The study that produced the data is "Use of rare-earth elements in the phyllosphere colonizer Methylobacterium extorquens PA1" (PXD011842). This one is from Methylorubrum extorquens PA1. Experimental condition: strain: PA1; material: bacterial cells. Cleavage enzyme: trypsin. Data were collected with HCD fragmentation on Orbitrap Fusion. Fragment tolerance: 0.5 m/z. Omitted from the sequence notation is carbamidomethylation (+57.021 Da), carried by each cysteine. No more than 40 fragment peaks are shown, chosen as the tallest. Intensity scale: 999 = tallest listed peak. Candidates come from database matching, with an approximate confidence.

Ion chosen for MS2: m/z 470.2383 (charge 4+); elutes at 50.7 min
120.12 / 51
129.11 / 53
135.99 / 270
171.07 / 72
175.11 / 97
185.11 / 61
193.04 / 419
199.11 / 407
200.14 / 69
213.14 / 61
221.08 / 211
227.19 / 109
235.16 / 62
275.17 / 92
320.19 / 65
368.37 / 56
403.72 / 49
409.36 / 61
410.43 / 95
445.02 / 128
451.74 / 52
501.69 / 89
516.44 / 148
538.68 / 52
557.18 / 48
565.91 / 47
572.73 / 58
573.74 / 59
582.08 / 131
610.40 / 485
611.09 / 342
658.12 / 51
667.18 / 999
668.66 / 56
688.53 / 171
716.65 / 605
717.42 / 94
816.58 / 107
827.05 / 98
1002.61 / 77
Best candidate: ILGYVLGCGEKGDGFHR
Assignment confidence: high
Next best: none
PTMs: only the fixed ones | Calculated mass: 1876.9254 Da | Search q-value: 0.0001 | Order not shown by the fragments: G3-V5, G9-E10, G12-D13, G14-H16
Assignments: immonium F at 120.12, immonium Y at 135.99, y1 at 175.11, a2 at 199.11, b2 at 227.19, y12+++ at 445.02, y9++ at 501.69, y4 at 516.44, y10++ at 582.08, y11++ at 610.40, y12-H2O++ at 658.12, y12++ at 667.18, y6 at 688.53, y13++ or b7 at 716.65, y7 at 816.58, y9 at 1002.61